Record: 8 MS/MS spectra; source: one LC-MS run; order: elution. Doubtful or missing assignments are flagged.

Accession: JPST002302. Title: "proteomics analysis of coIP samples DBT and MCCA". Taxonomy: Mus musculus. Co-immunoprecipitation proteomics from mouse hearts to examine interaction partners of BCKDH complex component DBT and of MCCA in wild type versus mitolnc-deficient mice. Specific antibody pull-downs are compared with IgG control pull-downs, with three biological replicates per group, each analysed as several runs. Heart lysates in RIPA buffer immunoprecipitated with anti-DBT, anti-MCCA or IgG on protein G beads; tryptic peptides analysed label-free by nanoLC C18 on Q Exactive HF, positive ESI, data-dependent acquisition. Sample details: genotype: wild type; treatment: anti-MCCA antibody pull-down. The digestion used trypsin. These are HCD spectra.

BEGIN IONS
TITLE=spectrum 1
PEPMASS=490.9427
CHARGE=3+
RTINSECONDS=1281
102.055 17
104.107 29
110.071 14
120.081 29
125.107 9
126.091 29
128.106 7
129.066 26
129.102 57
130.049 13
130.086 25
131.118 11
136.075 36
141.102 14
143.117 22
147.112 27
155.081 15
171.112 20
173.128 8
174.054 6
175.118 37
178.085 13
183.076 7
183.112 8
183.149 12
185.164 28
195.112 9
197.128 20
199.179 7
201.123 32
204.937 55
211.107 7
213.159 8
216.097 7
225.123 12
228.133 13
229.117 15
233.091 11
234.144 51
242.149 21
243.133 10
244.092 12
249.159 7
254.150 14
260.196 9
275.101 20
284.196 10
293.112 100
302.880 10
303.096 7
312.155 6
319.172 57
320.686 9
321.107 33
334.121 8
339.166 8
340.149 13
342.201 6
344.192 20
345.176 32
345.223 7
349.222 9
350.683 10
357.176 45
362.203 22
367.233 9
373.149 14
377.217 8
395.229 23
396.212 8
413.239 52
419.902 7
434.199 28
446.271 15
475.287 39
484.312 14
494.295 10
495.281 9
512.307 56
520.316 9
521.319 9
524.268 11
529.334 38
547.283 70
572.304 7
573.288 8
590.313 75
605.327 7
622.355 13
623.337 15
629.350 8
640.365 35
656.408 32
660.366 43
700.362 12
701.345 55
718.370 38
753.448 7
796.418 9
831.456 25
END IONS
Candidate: [Acetyl]-KLEVQLQDLQSK (0.90)
Peak identities: 102.055: imm E; 129.102: y1-H2O; 130.086: y1-NH3; 143.117: a1; 147.112: y1; 171.112: b1; 234.144: y2; 284.196: b2; 320.686: b5++; 339.166: EVQ-H2O internal; 342.201: LEV internal; 344.192: y3-H2O; 345.176: y3-NH3; 350.683: y6-H2O++; 357.176: EVQ internal; 362.203: y3; 395.229: b3-H2O; 396.212: b3-NH3; 413.239: b3; 475.287: y4; 484.312: a4; 494.295: b4-H2O; 495.281: b4-NH3; 512.307: b4; 572.304: y5-H2O; 573.288: y5-NH3; 590.313: y5; 622.355: b5-H2O; 623.337: b5-NH3; 640.365: b5; 700.362: y6-H2O; 701.345: y6-NH3; 718.370: y6; 753.448: b6; 831.456: y7

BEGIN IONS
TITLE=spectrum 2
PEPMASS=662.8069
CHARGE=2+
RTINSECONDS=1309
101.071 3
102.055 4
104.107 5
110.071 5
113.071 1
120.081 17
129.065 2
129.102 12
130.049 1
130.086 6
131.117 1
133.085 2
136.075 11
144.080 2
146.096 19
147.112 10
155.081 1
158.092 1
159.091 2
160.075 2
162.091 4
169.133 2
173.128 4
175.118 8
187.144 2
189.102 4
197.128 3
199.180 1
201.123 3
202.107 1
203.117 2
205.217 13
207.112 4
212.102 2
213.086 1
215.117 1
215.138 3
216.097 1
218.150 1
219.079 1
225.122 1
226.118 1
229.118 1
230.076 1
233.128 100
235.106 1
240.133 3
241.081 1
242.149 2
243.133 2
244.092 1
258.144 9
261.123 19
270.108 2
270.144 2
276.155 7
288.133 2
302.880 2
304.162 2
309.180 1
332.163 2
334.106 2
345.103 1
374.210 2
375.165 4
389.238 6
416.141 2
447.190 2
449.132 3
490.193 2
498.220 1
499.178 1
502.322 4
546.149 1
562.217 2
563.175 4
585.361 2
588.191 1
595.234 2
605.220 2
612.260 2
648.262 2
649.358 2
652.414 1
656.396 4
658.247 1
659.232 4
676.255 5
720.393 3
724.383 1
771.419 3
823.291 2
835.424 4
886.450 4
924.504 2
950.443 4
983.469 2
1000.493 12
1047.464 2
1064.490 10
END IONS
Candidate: [Delta:H(2)C(2)]-SFNDDAM[Oxidation]LIEK (0.80)
Peak identities: 102.055: imm E; 120.081: imm F; 129.102: y1-H2O; 130.086: y1-NH3; 147.112: y1; 215.138: IE-CO internal; 219.079: AM[Oxidation] internal; 225.122: IE-H2O internal; 230.076: ND internal; 233.128: a2; 243.133: IE internal; 258.144: y2-H2O; 261.123: b2; 276.155: y2; 332.163: AM[Oxidation]L internal; 334.106: DAM[Oxidation] internal; 345.103: NDD internal; 374.210: M[Oxidation]LI internal; 375.165: b3; 389.238: y3; 416.141: NDDA internal; 447.190: DAM[Oxidation]L internal; 449.132: DDAM[Oxidation] internal; 490.193: b4; 502.322: y4; 585.361: y5-CH4SO; 588.191: b5-NH3; 605.220: b5; 648.262: a6; 649.358: y5; 656.396: y6-CH4SO; 658.247: b6-H2O; 659.232: b6-NH3; 676.255: b6; 720.393: y6; 771.419: y7-CH4SO; 823.291: b7; 835.424: y7; 886.450: y8-CH4SO; 950.443: y8; 1000.493: y9-CH4SO; 1047.464: y9-NH3; 1064.490: y9

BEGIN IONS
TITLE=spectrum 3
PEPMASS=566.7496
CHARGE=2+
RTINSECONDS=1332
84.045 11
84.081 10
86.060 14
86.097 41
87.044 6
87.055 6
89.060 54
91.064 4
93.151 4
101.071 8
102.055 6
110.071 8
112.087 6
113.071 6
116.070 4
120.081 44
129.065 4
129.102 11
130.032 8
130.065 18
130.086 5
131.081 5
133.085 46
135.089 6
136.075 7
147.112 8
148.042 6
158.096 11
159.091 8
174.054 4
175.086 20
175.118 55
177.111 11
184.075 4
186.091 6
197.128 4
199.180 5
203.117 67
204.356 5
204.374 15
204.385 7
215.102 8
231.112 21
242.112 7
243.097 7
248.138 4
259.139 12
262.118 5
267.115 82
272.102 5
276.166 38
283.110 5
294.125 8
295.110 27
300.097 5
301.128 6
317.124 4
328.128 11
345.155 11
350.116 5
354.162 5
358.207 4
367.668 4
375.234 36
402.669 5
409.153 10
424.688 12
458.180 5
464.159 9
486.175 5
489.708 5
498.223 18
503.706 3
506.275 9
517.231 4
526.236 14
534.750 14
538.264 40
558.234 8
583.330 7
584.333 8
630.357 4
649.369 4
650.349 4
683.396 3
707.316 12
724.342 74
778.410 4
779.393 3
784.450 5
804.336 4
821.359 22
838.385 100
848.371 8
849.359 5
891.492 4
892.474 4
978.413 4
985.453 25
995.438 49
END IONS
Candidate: M[Oxidation]FNWM[Dioxidation]VTR (0.50); else M[Oxidation]FNW[Dioxidation]MVTR (0.35)
The site of the modification is ambiguous.
Peak identities (first sequence): 87.055: imm N; 112.087: imm R-NH3; 120.081: imm F; 159.091: imm W; 175.118: y1; 231.112: b2-CH4SO; 259.139: y2-NH3; 262.118: FN internal; 267.115: a2; 276.166: y2; 295.110: b2; 301.128: NW internal; 345.155: b3-CH4SO; 350.116: WM[Dioxidation] internal; 354.162: y5-NH3++; 358.207: y3-NH3; 375.234: y3; 409.153: b3; 464.159: NWM[Dioxidation] internal; 534.750: prec-CH4SO++; 538.264: y4; 558.234: prec-NH3++; 707.316: y5-NH3; 724.342: y5; 821.359: y6-NH3; 838.385: y6; 985.453: y7

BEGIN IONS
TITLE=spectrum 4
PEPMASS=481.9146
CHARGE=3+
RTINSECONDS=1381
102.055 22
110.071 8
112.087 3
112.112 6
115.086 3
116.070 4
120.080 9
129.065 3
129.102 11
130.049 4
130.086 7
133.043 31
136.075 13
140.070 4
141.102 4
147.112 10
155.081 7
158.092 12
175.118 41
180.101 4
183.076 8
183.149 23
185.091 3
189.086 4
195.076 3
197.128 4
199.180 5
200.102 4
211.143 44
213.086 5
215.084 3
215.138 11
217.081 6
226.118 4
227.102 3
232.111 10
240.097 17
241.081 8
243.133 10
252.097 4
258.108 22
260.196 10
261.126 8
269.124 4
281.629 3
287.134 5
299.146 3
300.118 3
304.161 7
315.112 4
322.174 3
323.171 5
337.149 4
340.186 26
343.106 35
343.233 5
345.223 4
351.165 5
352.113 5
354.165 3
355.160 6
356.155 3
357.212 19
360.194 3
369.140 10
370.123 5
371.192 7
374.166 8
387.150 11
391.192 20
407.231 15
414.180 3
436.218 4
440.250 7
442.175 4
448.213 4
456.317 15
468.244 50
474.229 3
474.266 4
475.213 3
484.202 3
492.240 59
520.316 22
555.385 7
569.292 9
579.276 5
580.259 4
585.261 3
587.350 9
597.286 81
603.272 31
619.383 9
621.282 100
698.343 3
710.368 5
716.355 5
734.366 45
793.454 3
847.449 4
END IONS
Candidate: [Delta:H(2)C(2)]-LAEQELIETSER (0.90)
Peak identities: 102.055: imm E; 112.087: imm R-NH3; 112.112: a1; 158.092: y1-NH3; 175.118: y1; 183.149: a2; 189.086: TS internal; 211.143: b2; 215.138: EL-CO internal; 217.081: SE internal; 240.097: EQ-H2O internal; 243.133: EL internal; 258.108: EQ internal; 287.134: y2-NH3; 304.161: y2; 322.174: b3-H2O; 340.186: b3; 369.140: EQE-H2O internal; 371.192: QEL internal; 374.166: y3-NH3; 387.150: EQE internal; 391.192: y3; 440.250: a4; 468.244: b4; 474.229: y4-H2O; 475.213: y4-NH3; 492.240: y4; 569.292: a5; 579.276: b5-H2O; 580.259: b5-NH3; 597.286: b5; 603.272: y5-H2O; 621.282: y5; 710.368: b6; 716.355: y6-H2O; 734.366: y6; 847.449: y7

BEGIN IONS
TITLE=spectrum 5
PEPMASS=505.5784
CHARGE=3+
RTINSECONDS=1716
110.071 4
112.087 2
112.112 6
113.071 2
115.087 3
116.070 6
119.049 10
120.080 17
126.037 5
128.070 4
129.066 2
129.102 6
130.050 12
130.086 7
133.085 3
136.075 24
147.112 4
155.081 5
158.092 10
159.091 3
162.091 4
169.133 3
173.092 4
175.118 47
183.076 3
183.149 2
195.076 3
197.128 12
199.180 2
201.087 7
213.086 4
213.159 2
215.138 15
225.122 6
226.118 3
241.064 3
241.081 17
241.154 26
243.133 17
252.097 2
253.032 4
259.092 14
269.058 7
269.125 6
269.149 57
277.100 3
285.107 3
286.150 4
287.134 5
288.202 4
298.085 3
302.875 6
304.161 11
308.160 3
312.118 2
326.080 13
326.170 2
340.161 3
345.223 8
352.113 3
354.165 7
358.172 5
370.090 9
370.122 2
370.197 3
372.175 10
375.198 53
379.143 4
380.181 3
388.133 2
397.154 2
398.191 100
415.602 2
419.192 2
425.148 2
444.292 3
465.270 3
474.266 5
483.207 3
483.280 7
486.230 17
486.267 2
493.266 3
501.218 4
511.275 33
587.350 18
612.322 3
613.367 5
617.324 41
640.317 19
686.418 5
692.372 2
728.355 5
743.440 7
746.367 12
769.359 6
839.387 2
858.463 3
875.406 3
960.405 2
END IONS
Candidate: [Delta:H(2)C(2)]-IEELEEEIEAER (0.45); else [Delta:H(2)C(2)]-IEELEEELEAER (0.45)
I/L variants: identical fragment masses.
Peak identities (first sequence): 112.087: imm R-NH3; 112.112: a1; 158.092: y1-NH3; 173.092: EA-CO internal; 175.118: y1; 183.076: EA-H2O internal; 201.087: EA internal; 215.138: EL-CO internal; 225.122: EL-H2O internal; 241.081: EE-H2O internal; 241.154: a2; 243.133: EL internal; 259.092: EE internal; 269.149: b2; 286.150: y2-H2O; 287.134: y2-NH3; 304.161: y2; 354.165: EEL-H2O internal; 358.172: y3-NH3; 370.122: EEE-H2O internal; 370.197: a3; 372.175: EEL internal; 375.198: y3; 380.181: b3-H2O; 388.133: EEE internal; 398.191: b3; 483.280: a4; 486.230: y4-H2O; 493.266: b4-H2O; 501.218: EELE internal; 511.275: b4; 612.322: a5; 617.324: y5; 640.317: b5; 728.355: y6-H2O; 746.367: y6; 769.359: b6; 875.406: y7

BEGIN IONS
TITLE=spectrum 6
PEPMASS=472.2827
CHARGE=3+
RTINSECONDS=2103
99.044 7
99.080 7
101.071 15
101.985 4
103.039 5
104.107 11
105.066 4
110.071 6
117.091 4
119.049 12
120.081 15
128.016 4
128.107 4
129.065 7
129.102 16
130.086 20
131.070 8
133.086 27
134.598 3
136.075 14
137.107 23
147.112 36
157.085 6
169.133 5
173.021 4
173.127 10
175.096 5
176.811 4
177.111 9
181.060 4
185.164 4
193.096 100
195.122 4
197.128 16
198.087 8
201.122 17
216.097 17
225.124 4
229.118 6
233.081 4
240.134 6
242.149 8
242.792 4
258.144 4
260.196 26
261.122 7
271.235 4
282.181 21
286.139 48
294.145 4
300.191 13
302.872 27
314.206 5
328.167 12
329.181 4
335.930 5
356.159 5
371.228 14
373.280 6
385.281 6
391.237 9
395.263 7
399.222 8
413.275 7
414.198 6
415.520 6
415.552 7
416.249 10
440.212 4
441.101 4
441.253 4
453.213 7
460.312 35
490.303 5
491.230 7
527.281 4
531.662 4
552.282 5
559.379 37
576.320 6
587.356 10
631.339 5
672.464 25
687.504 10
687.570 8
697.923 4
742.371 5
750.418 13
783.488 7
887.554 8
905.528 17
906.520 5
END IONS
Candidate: IGDLQSQIVSLLK via the M+1 peak (0.99)
Peak identities: 101.071: imm Q; 129.102: y1-H2O; 130.086: y1-NH3; 147.112: y1; 258.144: a3; 260.196: y2; 282.181: IVS-H2O internal; 286.139: b3; 300.191: IVS internal; 314.206: SLL internal; 329.181: LQS internal; 371.228: a4; 373.280: y3; 399.222: b4; 413.275: IVSL internal; 414.198: GDLQ internal; 460.312: y4; 527.281: b5; 559.379: y5; 672.464: y6; 742.371: b7; 783.488: y7-NH3; 887.554: y8

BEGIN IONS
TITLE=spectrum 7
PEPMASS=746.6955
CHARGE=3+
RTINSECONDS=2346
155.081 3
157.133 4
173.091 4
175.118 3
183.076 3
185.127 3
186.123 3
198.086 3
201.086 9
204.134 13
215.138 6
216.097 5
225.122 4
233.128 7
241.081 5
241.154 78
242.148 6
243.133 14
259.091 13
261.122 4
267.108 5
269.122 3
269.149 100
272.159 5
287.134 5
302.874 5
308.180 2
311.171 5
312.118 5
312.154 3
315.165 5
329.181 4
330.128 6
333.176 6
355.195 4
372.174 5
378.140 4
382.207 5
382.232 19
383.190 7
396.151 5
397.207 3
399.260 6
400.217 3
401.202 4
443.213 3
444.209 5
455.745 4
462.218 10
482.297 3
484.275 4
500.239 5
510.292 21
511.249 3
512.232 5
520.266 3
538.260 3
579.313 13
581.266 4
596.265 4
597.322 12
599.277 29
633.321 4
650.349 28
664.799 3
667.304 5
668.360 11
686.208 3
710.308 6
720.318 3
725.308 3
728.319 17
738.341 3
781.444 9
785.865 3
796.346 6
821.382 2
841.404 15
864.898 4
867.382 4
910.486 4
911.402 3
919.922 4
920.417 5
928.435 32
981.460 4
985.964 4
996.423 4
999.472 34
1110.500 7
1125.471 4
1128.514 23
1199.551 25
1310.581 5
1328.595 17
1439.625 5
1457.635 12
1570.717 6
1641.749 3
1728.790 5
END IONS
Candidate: [Delta:H(2)C(2)]-LELQSALEEAEASLEHEEGK (0.85)
Peak identities: 157.133: AL-CO internal; 173.091: EA-CO internal; 183.076: EA-H2O internal; 185.127: AL internal; 186.123: y2-H2O; 198.086: QS-H2O internal; 201.086: EA internal; 204.134: y2; 215.138: EL-CO internal; 216.097: QS internal; 225.122: EL-H2O internal; 241.081: EE-H2O internal; 241.154: a2; 242.148: LQ internal; 243.133: EL internal; 259.091: EE internal; 267.108: EH internal; 269.122: QSA-H2O internal; 269.149: b2; 272.159: SAL internal; 287.134: QSA internal; 311.171: LQS-H2O internal; 312.118: EEA-H2O internal; 315.165: y3-H2O; 329.181: LQS internal; 330.128: EEA internal; 333.176: y3; 372.174: LEE internal; 378.140: EHE-H2O internal; 382.232: b3; 396.151: EHE internal; 400.217: LQSA internal; 401.202: SALE internal; 443.213: ALEE internal; 444.209: y4-H2O; 462.218: y4; 482.297: a4; 500.239: y9++; 510.292: b4; 579.313: b5-H2O; 581.266: y5-H2O; 597.322: b5; 599.277: y5; 650.349: b6-H2O; 664.799: y12++; 668.360: b6; 710.308: y6-H2O; 720.318: y13-H2O++; 728.319: y6; 781.444: b7; 785.865: y14++; 821.382: y15++; 841.404: y7; 864.898: y16++; 910.486: b8; 911.402: y8-NH3; 919.922: y17-H2O++; 920.417: y17-NH3++; 928.435: y8; 981.460: y9-H2O; 999.472: y9; 1110.500: y10-H2O; 1128.514: y10; 1199.551: y11; 1310.581: y12-H2O; 1328.595: y12; 1439.625: y13-H2O; 1457.635: y13; 1570.717: y14; 1641.749: y15; 1728.790: y16

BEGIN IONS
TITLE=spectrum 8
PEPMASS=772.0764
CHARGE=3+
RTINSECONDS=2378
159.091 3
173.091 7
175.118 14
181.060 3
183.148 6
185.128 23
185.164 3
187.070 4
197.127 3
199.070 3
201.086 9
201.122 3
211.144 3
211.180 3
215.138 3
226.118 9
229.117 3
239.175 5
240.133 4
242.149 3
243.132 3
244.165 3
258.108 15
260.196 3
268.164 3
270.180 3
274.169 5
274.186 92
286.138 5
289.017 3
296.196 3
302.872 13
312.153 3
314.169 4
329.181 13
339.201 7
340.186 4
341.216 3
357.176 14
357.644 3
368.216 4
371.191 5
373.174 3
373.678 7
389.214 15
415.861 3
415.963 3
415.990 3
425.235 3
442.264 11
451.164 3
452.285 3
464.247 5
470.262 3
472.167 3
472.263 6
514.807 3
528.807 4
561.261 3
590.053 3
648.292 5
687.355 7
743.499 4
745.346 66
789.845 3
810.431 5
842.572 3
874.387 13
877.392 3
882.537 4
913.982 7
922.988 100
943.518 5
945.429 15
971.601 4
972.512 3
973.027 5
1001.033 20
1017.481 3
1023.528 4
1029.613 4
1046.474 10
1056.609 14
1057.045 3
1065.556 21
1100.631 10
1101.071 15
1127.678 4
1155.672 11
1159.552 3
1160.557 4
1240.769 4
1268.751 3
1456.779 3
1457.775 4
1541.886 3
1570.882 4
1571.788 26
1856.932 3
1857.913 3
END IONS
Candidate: no peptide assigned